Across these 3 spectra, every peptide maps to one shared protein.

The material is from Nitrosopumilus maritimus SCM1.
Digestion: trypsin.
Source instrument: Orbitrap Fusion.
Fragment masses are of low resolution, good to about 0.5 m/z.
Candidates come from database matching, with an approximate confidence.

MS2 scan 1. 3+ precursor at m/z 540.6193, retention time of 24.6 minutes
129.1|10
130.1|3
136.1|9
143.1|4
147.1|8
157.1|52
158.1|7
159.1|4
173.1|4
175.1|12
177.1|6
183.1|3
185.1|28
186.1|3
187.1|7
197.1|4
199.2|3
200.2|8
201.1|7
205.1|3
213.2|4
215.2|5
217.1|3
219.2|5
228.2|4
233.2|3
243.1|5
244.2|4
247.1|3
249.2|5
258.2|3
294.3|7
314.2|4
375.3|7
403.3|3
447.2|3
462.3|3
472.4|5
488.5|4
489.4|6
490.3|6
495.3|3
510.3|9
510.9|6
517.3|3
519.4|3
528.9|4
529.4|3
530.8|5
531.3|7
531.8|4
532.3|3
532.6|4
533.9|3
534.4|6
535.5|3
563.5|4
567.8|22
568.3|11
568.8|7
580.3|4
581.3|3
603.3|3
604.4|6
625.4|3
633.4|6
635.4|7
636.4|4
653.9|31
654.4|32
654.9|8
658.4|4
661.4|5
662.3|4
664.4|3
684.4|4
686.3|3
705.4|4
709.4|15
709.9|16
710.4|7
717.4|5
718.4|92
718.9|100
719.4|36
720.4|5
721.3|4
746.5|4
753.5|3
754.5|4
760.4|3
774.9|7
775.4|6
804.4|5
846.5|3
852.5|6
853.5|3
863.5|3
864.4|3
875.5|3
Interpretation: ALEGDDREVFITVR
Reliability: 99%
Marked peaks:
175.1 y(1) +R
375.3 y(3) +TV
635.4 y(5) +FI
863.5 y(7) +EV
510.3 y(8)^2+ +R
567.8 y(9)^2+ +D
653.9 y(11)^2+ +GD
718.4 y(12)^2+ +E
185.1 b(2) +AL
314.2 b(3) +E
709.4 y(12)-H2O^2+
157.1 a(2) or y(1)-H2O

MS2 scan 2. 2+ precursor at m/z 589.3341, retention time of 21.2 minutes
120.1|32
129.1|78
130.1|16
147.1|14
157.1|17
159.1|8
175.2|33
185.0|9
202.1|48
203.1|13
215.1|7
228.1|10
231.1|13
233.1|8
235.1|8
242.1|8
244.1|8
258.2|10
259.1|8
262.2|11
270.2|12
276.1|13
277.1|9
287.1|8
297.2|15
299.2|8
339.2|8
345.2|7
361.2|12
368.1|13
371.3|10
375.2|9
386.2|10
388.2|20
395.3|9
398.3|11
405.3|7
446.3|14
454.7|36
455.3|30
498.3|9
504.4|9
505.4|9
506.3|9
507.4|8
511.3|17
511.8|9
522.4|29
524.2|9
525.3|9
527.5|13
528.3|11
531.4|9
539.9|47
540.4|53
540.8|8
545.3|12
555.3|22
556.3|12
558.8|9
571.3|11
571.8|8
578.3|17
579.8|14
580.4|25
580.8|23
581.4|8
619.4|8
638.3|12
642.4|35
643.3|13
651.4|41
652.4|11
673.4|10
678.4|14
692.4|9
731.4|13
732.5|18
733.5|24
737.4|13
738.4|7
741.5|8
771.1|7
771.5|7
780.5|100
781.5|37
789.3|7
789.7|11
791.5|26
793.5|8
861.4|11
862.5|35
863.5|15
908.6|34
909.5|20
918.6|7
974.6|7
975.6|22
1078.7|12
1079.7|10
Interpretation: VGLKEEFLSR
Reliability: 99%
Marked peaks:
175.2 y(1) +R
262.2 y(2) +S
375.2 y(3) +L
522.4 y(4) +F
651.4 y(5) +E
780.5 y(6) +E
908.6 y(7) +K
454.7 y(7)^2+
511.3 y(8)^2+ +L
1078.7 y(9) +G
539.9 y(9)^2+
157.1 b(2) +VG
270.2 b(3) +L
398.3 b(4) +K
244.1 y(2)-H2O
504.4 y(4)-H2O
638.3 b(6)-H2O
129.1 a(2)
242.1 a(3)
580.4 precursor-H2O^2+
120.1 imm(F)
652.4 y(5) M+1
781.5 y(6) M+1
909.5 y(7) M+1
1079.7 y(9) M+1

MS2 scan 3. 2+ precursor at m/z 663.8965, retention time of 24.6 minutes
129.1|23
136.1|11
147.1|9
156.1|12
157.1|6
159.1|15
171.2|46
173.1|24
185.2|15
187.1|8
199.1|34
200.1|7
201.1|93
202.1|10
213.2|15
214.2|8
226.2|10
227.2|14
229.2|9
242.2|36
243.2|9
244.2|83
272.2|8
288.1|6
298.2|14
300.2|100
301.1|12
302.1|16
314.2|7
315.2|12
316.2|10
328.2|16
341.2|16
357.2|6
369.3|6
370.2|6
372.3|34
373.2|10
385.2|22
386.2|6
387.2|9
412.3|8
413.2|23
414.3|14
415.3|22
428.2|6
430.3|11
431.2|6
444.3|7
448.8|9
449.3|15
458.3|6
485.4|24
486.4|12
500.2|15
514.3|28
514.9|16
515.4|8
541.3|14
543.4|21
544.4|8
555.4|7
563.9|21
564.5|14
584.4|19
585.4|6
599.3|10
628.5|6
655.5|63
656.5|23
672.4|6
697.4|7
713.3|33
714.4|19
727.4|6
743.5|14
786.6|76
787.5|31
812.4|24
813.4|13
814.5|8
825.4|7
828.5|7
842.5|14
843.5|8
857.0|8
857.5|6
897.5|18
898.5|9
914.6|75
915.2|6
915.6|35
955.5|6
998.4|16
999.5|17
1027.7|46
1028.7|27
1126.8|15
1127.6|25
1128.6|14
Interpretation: AEVLQMAVLKPK
Reliability: 99%
Marked peaks:
147.1 y(1) +K
244.2 y(2) +P
372.3 y(3) +K
485.4 y(4) +L
584.4 y(5) +V
655.5 y(6) +A
328.2 y(6)^2+
786.6 y(7) +M
914.6 y(8) +Q
1027.7 y(9) +L
514.3 y(9)^2+
1126.8 y(10) +V
563.9 y(10)^2+
628.5 y(11)^2+ +E
201.1 b(2) +AE
300.2 b(3) +V
413.2 b(4) +L
541.3 b(5) +Q
672.4 b(6) +M
743.5 b(7) +A
842.5 b(8) +V
955.5 b(9) +L
129.1 y(1)-H2O
226.2 y(2)-H2O
227.2 y(2)-NH3
897.5 y(8)-NH3
825.4 b(8)-NH3
173.1 a(2)
272.2 a(3)
373.2 y(3) M+1
585.4 y(5) M+1
656.5 y(6) M+1
787.5 y(7) M+1
843.5 b(8) M+1
898.5 y(8)-NH3 M+1
1028.7 y(9) M+1

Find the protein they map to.
FeS assembly ATPase SufC (Nmar_0516, A9A1Z9).

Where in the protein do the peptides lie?
ALEGDDREVFITVR (111-124), VGLKEEFLSR (137-146), AEVLQMAVLKPK (160-171).

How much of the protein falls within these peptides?
They cover 14% of the protein, 36 of its 256 residues.